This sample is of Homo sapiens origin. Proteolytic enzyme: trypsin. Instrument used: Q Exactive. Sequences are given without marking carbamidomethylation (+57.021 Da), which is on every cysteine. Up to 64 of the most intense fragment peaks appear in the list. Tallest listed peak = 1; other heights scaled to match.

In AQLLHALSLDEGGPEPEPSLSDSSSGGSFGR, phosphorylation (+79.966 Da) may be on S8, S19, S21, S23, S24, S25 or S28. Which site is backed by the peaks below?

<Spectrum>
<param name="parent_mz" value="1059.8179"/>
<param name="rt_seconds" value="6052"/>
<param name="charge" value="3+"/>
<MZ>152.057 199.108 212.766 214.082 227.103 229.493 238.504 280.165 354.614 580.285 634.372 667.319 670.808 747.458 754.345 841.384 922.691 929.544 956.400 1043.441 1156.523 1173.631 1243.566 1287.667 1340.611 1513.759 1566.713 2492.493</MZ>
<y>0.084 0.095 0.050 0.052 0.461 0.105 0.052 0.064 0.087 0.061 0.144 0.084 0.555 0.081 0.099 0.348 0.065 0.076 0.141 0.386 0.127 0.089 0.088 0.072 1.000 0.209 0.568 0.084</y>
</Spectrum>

On the basis of y14++ at 670.808, y14+ at 1340.611 and y16+ at 1566.713, the site that fits is S8, not S19. With the modification on S8 there is a fit to y14++ at 670.808, y14+ at 1340.611 and y16+ at 1566.713; with it on S21 there is not. y14++ at 670.808, y14+ at 1340.611 and y16+ at 1566.713 can be explained by S8 but not by S23. Position of the modification: S8. Written out: AQLLHALS(+79.97)LDEGGPEPEPSLSDSSSGGSFGR.

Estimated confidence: 99%
Fragment matches:
1340.611	y14+
1566.713	y16+
670.808	y14++
227.103	internal PE
1043.441	y11+
841.384	y9+
1513.759	b15-H3PO4+
634.372	b6+
956.400	y10+
1156.523	y12+
754.345	y8+
199.108	internal PE-CO
1173.631	b11-H3PO4+
1243.566	y13+
667.319	y7+
747.458	b7+
929.544	b9-H3PO4+
1287.667	b13-H3PO4+
580.285	y6+